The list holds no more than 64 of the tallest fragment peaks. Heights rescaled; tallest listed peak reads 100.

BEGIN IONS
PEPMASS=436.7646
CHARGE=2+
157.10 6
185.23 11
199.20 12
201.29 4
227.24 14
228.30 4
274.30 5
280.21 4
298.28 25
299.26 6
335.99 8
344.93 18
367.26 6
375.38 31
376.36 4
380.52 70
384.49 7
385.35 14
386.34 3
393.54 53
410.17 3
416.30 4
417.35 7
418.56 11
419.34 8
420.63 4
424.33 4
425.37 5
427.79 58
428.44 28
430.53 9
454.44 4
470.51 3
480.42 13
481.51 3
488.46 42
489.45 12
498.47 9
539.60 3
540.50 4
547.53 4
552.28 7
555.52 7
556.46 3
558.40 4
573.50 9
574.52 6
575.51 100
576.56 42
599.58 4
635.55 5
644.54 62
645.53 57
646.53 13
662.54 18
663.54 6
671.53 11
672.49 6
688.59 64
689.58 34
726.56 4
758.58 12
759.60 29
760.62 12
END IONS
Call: SPLSLTVR, firm
Theoretical neutral mass: 871.5127 Da; Share of listed intensity explained: 54%; Bond coverage: 6 of 7; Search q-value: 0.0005; Precursor neutral mass: 871.515 Da; Order not fixed by the main ion series: V7-R8
Explained peaks:
185.23  b2
274.30  y2
280.21  b3-H2O
298.28  b3
335.99  y6-H2O²⁺
344.93  y6²⁺
367.26  b4-H2O
375.38  y3
376.36  y3 isotope
385.35  b4
386.34  b4 isotope
393.54  y7²⁺
427.79  precursor-H2O²⁺
480.42  b5-H2O
481.51  b5-H2O isotope
488.46  y4
489.45  y4 isotope
498.47  b5
575.51  y5
576.56  y5 isotope
599.58  b6
671.53  y6-NH3
688.59  y6
689.58  y6 isotope

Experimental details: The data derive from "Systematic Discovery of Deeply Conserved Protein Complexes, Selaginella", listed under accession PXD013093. The sample was sourced from Selaginella moellendorffii. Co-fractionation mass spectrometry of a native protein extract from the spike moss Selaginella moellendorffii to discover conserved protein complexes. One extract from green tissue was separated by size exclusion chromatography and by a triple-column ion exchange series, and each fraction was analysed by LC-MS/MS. The sample: run type: fraction series; material: green tissue; extract: native protein extract, size exclusion chromatography; fraction: SEC fraction 20. Protease used: trypsin. The mass spectrometer used for acquisition was Orbitrap Fusion Lumos. Fragment masses are of low resolution, good to about 0.5 m/z.